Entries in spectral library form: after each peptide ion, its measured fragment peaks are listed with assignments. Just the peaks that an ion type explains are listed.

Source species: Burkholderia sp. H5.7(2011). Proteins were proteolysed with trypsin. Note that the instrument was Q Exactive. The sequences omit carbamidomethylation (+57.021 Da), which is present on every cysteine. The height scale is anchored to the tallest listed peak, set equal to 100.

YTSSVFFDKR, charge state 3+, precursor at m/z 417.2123
112.09 / 2 (imm R-NH3)
120.08 / 30 (imm F)
136.08 / 100 (imm Y)
147.08 / 4 (internal SS-CO)
159.11 / 7 (internal SV-CO)
161.09 / 6 (internal TS-CO)
171.08 / 3 (internal TS-H2O)
175.07 / 6 (internal SS)
175.12 / 21 (y1)
187.11 / 4 (internal SV)
189.09 / 5 (internal TS)
219.15 / 2 (internal VF-CO)
237.12 / 14 (a2)
247.14 / 1 (internal VF)
265.12 / 5 (b2)
303.21 / 41 (y2)
356.69 / 11 (y5++)
406.23 / 5 (y6++)
410.17 / 1 (internal FFD)
449.74 / 4 (y7++)
493.26 / 9 (y8++)
543.78 / 2 (y9++)
565.31 / 17 (y4)
712.38 / 38 (y5)
811.45 / 11 (y6)
898.47 / 11 (y7)
Certainty: high

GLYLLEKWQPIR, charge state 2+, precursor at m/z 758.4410
136.08 / 100 (imm Y)
143.12 / 21 (a2)
159.09 / 7 (imm W)
171.11 / 12 (b2)
175.12 / 24 (y1)
249.16 / 10 (internal LY-CO)
277.16 / 12 (internal LY)
334.18 / 78 (b3)
368.23 / 6 (y3-NH3)
385.26 / 37 (y3)
419.27 / 9 (a4)
447.26 / 28 (b4)
513.32 / 16 (y4)
535.32 / 12 (y8++)
560.35 / 7 (b5)
591.85 / 20 (y9++)
673.39 / 23 (y10++)
699.40 / 62 (y5)
827.49 / 49 (y6)
938.52 / 6 (y7-H2O)
956.53 / 71 (y7)
1069.62 / 77 (y8)
1182.70 / 29 (y9)
1345.75 / 11 (y10)
Certainty: high

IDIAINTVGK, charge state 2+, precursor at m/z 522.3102
74.06 / 1 (imm T)
84.08 / 3 (imm K-NH3)
86.10 / 100 (imm L/I)
129.10 / 4 (y1-H2O)
130.09 / 2 (y1-NH3)
147.11 / 2 (y1)
157.13 / 6 (internal IA-CO)
185.13 / 5 (internal IA)
186.12 / 2 (y2-H2O)
198.09 / 1 (internal NT-H2O)
201.12 / 16 (a2)
204.13 / 8 (y2)
216.10 / 3 (internal NT)
228.13 / 2 (internal IN)
229.12 / 23 (b2)
299.17 / 1 (internal AIN)
300.16 / 5 (internal DIA)
303.20 / 5 (y3)
311.17 / 2 (internal INT-H2O)
329.18 / 2 (internal INT)
342.20 / 4 (b3)
385.25 / 1 (a4)
400.22 / 3 (internal AINT)
404.25 / 5 (y4)
413.24 / 3 (b4)
501.27 / 2 (y5-NH3)
518.29 / 11 (y5)
613.37 / 1 (y6-H2O)
631.38 / 15 (y6)
685.39 / 1 (y7-NH3)
702.42 / 23 (y7)
815.50 / 10 (y8)
930.53 / 11 (y9)
Certainty: high

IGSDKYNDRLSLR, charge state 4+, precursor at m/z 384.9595
112.09 / 1 (imm R-NH3)
117.07 / 3 (internal GS-CO)
127.05 / 1 (internal GS-H2O)
136.08 / 100 (imm Y)
143.12 / 3 (a2)
145.06 / 2 (internal GS)
158.09 / 2 (y1-NH3)
171.11 / 1 (b2)
175.12 / 13 (y1)
322.71 / 5 (y5++)
375.23 / 2 (y3)
388.89 / 2 (y9+++)
427.23 / 3 (y10+++)
437.25 / 6 (y7++)
456.24 / 6 (y11+++)
475.25 / 12 (y12+++)
488.32 / 3 (y4)
499.27 / 2 (internal NDRL)
518.78 / 27 (y8++)
574.32 / 2 (y9-NH3++)
582.83 / 14 (y9++)
631.83 / 2 (y10-NH3++)
640.34 / 10 (y10++)
Certainty: high